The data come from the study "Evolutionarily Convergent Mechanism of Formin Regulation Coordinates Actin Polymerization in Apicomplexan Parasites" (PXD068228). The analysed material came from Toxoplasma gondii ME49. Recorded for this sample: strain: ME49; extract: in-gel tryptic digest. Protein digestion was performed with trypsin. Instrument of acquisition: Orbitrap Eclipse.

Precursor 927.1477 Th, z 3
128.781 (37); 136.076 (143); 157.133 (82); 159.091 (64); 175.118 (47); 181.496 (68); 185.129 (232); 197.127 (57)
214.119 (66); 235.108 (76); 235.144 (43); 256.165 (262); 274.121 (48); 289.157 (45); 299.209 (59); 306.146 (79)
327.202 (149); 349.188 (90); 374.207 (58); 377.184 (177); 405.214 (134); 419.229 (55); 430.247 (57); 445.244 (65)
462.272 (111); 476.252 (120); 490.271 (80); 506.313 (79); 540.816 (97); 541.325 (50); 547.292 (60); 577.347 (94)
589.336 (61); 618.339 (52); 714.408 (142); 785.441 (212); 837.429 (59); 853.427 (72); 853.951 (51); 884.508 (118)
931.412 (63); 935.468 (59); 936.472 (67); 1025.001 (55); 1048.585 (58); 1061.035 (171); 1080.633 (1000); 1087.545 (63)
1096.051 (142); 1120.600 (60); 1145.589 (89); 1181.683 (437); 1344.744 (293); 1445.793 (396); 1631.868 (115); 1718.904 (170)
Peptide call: IAAAYVAADSQSWTYTPVVAHAFLAR
Match probability: 99%
Calculated monoisotopic mass: 2778.4129 Da
Precursor mass error: +3.0 ppm
Bonds covered: 17 of 25
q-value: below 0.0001
Species: Toxoplasma gondii
Marked peaks:
1080.633,y10
1181.683,y11
1445.793,y13
1344.744,y12
256.165,b3
185.129,b2
785.441,y7
377.184,int. AAAY
1718.904,y15
327.202,b4
136.076,Imm-Y
1096.051,y20^2+
714.408,y6
405.214,int. AAYV
884.508,y8
1631.868,y14
462.272,a5
540.816,y10^2+
577.347,y5
349.188,y6-NH3^2+
1145.589,y21^2+
157.133,a2
490.271,b5
306.146,int. AAY
506.313,y4
235.108,int. AY
214.119,int. AAA
159.091,Imm-W
1087.545,y20-NH3^2+
589.336,b6
299.209,a4
197.127,int. PV
274.121,int. SW
175.118,y1